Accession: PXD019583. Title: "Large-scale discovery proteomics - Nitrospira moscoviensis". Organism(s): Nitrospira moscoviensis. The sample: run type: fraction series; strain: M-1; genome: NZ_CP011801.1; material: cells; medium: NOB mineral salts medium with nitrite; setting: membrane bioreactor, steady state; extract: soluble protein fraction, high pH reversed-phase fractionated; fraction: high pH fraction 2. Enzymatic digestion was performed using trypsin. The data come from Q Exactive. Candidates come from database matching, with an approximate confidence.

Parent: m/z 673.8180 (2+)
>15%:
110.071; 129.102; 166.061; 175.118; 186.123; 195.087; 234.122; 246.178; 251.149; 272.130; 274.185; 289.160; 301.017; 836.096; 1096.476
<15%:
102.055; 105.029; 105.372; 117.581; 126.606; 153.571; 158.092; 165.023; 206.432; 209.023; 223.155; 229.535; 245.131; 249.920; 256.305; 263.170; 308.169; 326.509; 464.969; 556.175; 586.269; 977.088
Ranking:
- LHGSFVSDDDVR | good, 90%
Modified residues: none; Formula: C57H87N17O21; Calculated monoisotopic mass: 1345.6262 Da; Error: -3.6 ppm; Share of listed intensity explained: 46%; Bond coverage: 4 of 11; Protein match: DNA translocase FtsK 2 (ftsK, A0A0K2G7I9); Location: 697-708; Species: Nitrospira moscoviensis
Labelled peaks:
y2 274.185
b2 251.149
y10 1096.476
y1 175.118
immonium H 110.071
HG internal 195.087
a2 223.155
b3 308.169
y1-NH3 158.092